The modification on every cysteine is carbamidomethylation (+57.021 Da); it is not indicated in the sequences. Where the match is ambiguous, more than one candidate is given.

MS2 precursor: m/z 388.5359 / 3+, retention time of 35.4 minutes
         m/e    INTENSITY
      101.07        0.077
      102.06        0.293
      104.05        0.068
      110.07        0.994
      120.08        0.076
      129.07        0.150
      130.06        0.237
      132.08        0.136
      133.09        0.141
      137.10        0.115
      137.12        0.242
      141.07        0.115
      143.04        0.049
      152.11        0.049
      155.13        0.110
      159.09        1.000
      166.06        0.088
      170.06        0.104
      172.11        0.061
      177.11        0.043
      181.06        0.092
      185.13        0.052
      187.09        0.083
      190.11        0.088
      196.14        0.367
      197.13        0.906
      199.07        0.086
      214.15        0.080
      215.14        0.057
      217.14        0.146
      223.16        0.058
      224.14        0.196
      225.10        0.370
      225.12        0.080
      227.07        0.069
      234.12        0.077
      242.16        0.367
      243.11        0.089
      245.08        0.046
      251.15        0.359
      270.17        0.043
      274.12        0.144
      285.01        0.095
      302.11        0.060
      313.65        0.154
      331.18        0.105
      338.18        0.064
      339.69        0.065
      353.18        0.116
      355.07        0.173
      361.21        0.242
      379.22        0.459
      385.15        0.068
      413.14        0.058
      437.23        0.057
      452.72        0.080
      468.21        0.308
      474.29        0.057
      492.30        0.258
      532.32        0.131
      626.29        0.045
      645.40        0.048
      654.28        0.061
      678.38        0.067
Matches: {"QLEDWLHSK(+8.01)": "99%"}
Modifications: a heavy SILAC label on K9
Monoisotopic mass: 1162.5862 Da
Intensity explained: 61%
Backbone bonds with an ion: 5 of 8
From protein: DNA repair protein RAD50 (RAD50, Q92878)
Location: 575-583
Organism: Homo sapiens
Order not shown by the fragments: Q1-D4
Fragment assignments: 101.07 = a1, 102.06 = imm E, 110.07 = imm H, 137.12 = y1-H2O, 155.13 = y1, 159.09 = imm W, 190.11 = y3++, 214.15 = a2, 223.16 = internal-LH-CO, 224.14 = b2-H2O, 225.10 = internal-HS, 225.12 = b2-NH3, 227.07 = internal-ED-H2O, 242.16 = y2, 245.08 = internal-ED, 251.15 = internal-LH, 274.12 = internal-DW-CO, 302.11 = internal-DW, 331.18 = y5-NH3++, 338.18 = internal-LHS, 339.69 = y5++, 353.18 = b3-H2O, 361.21 = y3-H2O, 379.22 = y3, 437.23 = internal-WLH, 452.72 = b7-H2O++, 468.21 = b4-H2O, 474.29 = y4-H2O, 492.30 = y4, 654.28 = b5-H2O, 678.38 = y5

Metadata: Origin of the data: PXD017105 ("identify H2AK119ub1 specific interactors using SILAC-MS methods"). Taxonomy: Homo sapiens. Sample details: strain: HEK293T; material: nuclear extract pull-down; extract: mononucleosome pull-down, in-gel digest; bait: H2AK119ub1 mononucleosome and unmodified H2A mononucleosome mixed. The protein sample was treated with trypsin for digestion. Fragment spectra were generated by HCD and measured on Q Exactive.